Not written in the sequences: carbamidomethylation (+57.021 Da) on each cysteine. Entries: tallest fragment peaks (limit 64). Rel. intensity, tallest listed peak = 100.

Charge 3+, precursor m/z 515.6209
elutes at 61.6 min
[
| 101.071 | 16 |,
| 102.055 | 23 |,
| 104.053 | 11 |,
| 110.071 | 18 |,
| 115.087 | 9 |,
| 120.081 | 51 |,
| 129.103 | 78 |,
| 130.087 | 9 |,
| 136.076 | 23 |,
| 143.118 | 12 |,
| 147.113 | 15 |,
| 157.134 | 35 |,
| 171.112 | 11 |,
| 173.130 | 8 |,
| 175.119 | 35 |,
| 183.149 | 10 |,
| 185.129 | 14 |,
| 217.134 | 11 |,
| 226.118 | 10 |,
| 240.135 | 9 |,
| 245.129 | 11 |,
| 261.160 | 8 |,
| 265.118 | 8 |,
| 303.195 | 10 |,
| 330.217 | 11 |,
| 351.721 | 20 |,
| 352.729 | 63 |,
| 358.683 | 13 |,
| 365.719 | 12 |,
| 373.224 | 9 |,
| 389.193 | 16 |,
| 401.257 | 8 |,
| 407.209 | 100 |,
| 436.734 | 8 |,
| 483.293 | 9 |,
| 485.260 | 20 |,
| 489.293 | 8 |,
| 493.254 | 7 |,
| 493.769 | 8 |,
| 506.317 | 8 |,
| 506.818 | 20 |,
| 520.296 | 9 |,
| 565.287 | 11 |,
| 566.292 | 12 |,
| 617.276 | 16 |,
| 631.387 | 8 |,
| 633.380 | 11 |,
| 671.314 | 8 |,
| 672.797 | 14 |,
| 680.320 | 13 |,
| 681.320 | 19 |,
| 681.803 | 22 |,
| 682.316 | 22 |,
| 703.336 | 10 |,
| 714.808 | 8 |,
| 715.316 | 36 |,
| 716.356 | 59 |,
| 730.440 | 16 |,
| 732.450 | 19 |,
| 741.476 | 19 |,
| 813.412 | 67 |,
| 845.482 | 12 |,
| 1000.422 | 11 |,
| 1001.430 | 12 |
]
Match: PFKFLVPPQESQK (99%)
Modifications: none
Monoisotopic mass: 1543.8399 Da
Share of listed intensity explained: 41%
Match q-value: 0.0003
Peptide ends: one end was not made by the enzyme
Order not fixed by the main ion series: P1-F2, P8-Q12
Identified fragments: 101.071 = imm(Q); 102.055 = imm(E); 120.081 = imm(F); 129.103 = y1-H2O; 130.087 = y1-NH3; 147.113 = y1; 217.134 = a2; 245.129 = b2; 358.683 = y6++; 373.224 = b3; 407.209 = y7++; 520.296 = b4; 633.380 = b5; 716.356 = y6; 732.450 = b6; 813.412 = y7

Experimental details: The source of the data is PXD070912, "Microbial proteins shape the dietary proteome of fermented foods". Conditions of this sample: material: tempeh; extract: SDS lysate, S-Trap tryptic peptides. Proteolysis: trypsin. MS instrument: Orbitrap Exploris 480 | fragmentation: HCD.